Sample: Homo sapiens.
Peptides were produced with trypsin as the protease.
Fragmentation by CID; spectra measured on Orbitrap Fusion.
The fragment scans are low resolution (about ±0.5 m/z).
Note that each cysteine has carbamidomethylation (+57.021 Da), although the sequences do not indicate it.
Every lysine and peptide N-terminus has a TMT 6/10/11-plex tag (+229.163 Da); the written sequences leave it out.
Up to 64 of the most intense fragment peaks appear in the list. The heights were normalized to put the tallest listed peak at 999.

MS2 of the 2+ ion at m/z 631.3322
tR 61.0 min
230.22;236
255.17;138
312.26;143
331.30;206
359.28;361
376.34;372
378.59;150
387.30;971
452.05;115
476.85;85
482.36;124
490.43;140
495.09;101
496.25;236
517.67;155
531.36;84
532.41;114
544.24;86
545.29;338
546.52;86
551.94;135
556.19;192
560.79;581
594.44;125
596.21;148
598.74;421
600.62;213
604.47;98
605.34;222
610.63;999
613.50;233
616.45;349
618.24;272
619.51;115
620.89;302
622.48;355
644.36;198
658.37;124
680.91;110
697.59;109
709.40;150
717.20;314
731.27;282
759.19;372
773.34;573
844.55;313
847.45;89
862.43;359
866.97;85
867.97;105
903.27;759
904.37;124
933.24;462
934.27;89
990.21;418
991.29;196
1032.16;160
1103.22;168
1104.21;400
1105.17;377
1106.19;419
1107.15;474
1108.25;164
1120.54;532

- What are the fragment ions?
  531.36: y5
618.24: y6 +S
717.20: y7 +V
903.27: y8 +W
452.05: y8(2+)
545.29: b2 +EW
644.36: b3 +V
731.27: b4 +S
862.43: b5 +M
933.24: b6 +A
990.21: b7 +G
331.30: a1
616.45: a3
359.28: b1 or y7(2+)
622.48: precursor-H2O(2+)
904.37: y8 13C
934.27: b6 13C
991.29: b7 13C

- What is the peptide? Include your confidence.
  EWVSMAGPR, 0.99

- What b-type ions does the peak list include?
  b2, b3, b4, b5, b6 and b7.

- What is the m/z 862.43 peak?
  The signal at m/z 862.43 corresponds to b5, namely the first 5 residues (EWVSM), charge 1+.

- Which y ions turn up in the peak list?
  y5, y6, y7 and y8.